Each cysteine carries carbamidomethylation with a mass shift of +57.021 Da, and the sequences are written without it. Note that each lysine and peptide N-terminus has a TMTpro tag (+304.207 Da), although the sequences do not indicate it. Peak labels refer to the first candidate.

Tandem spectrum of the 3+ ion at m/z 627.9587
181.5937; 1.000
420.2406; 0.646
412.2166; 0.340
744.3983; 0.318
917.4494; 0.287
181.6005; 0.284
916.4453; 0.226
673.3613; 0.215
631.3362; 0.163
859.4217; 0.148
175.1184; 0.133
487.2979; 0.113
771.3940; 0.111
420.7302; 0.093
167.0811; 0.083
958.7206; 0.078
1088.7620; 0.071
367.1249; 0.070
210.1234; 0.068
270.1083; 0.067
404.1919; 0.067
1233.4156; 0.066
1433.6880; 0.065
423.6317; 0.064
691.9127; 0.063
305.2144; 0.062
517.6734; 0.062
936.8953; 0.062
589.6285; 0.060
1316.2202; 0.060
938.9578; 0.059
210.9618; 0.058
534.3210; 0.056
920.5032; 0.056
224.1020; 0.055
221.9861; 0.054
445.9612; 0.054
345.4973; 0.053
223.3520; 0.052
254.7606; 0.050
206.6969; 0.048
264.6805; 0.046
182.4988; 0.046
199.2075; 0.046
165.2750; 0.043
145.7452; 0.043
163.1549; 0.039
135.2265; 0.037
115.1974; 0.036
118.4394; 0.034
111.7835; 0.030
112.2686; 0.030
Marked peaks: 175.1184 [y1] | 487.2979 [y4] | 673.3613 [y6] | 744.3983 [y7] | 859.4217 [y8] | 916.4453 [y9] | 420.2406 [b1] | 631.3362 [b3] | 771.3940 [b5-98] | 270.1083 [internal PGD] | 305.2144 [whole tag]
Peptide: DPNAS(ph)PGDAGEQAIR
P(correct): 99%
Molecular formula: C68[13C]7H122N21[15N]2O31P
Precursor mass error: -2.5 ppm
Bond coverage: 8 of 14
From protein: Vinculin (Vcl, Q64727)
Precursor neutral mass: 1880.854 Da
Order not shown by the fragments: P2-N3, A4-P6, G10-E11, Q12-I14

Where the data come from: Sampled organism(s): Mus musculus. Conditions of this sample: strain: Collaborative Cross strains (mixed in multiplex); material: heart; treatment: fasted 6 hours; extract: Fe-NTA phosphopeptide enrichment; multiplexed samples: male and female mice of 58 Collaborative Cross strains plus pooled reference. The protease here was trypsin. Fragmented using HCD.